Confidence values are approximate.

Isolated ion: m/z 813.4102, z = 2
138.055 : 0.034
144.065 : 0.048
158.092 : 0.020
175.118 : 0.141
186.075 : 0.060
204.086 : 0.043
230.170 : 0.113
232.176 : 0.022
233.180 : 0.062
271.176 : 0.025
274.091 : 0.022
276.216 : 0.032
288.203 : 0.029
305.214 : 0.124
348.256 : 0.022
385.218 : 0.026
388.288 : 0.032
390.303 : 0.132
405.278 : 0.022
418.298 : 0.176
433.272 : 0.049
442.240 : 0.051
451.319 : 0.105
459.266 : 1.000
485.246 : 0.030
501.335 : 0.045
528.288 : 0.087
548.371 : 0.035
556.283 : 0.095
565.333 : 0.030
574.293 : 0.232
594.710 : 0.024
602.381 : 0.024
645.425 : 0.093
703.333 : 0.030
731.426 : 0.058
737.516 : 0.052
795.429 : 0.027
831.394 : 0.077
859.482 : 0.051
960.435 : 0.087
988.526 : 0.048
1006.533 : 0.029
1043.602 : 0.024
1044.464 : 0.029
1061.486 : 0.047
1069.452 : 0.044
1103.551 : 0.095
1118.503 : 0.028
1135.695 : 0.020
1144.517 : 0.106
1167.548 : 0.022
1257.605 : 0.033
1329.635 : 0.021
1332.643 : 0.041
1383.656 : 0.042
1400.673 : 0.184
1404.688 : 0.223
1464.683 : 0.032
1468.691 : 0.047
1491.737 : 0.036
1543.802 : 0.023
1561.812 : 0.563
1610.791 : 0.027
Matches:
- (tmtpro)-LM(ox)TEQEN(deam)GNLR (very strong)
Modified residues: a TMTpro tag on the N-terminus, oxidation on M2 and deamidation on N7
Formula: C60[13C]7H113N17[15N]2O25S
Calculated monoisotopic mass: 1624.8051 Da
Precursor error: +0.4 ppm
Matched intensity: 52%
Backbone bonds with an ion: 9 of 10
Observed mass: 1624.806 Da
Assignments: 175.118 is y1; 288.203 is y2; 459.266 is y4; 574.293 is y5; 703.333 is y6; 831.394 is y7; 960.435 is y8; 1061.486 is y9; 418.298 is b1; 565.333 is b2; 795.429 is b4; 1167.548 is b7; 158.092 is y1-NH3; 271.176 is y2-NH3; 385.218 is y3-NH3; 442.240 is y4-NH3; 1044.464 is y9-NH3; 1144.517 is y10-CH4SO; 501.335 is b2-CH4SO; 602.381 is b3-CH4SO; 731.426 is b4-CH4SO; 859.482 is b5-CH4SO; 988.526 is b6-CH4SO; 1103.551 is b7-CH4SO; 390.303 is a1; 305.214 is cleaved tag

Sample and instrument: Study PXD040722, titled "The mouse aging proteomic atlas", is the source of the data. Species: Mus musculus. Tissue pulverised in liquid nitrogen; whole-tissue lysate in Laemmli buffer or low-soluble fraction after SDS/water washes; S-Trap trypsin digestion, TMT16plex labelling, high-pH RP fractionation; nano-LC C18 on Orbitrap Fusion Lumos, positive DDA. The sample: strain: C57BL/6J; genotype: wild type; mixed in run: ages 6, 15, 24 and 30 months. Digestion: trypsin. Run on Orbitrap Fusion Lumos.